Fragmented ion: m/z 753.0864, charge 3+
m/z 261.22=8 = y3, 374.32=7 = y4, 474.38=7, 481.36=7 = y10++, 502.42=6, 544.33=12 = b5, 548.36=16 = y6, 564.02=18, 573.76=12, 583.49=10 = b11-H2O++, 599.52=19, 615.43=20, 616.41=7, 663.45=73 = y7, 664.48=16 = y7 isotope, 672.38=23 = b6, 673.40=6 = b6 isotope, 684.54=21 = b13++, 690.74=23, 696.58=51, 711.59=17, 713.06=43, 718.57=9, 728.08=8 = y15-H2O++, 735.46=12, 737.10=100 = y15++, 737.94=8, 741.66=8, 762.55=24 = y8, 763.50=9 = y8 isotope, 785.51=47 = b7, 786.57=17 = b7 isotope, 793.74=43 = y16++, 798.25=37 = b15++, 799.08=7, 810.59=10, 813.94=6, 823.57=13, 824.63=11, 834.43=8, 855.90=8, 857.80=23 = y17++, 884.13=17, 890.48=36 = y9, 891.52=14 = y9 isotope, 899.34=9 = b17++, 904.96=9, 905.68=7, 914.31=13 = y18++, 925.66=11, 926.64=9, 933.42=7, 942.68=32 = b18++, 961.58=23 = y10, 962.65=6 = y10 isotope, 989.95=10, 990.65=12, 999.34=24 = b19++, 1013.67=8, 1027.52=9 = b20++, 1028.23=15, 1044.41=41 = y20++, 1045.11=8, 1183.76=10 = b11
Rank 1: GIPYIQIPTSLLAQVDSSIGGK
Confidence in the match: 99%
Lower-ranked matches: -
PTMs: none; Theoretical neutral mass: 2256.2365 Da; Mass error: +0.4 ppm; Matched intensity: 63%; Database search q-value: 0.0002; Precursor neutral mass: 2256.237 Da; Residues whose order the peaks leave open: G1-I2, P3-Y4, P8-L11, G21-K22

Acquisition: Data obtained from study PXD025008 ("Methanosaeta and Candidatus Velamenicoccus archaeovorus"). Sample details: run type: fraction series; organism: Methanosaeta and Candidatus Velamenicoccus archaeovorus (enrichment culture); material: cells; medium: methanogenic medium with limonene as carbon source; extract: 10 000 S pellet (10kS cells); fraction: gel slice 02. Proteins were cut into peptides with trypsin. Peptides were fragmented with CID and the spectra were recorded on LTQ Orbitrap Velos. Fragment tolerance: 0.5 m/z.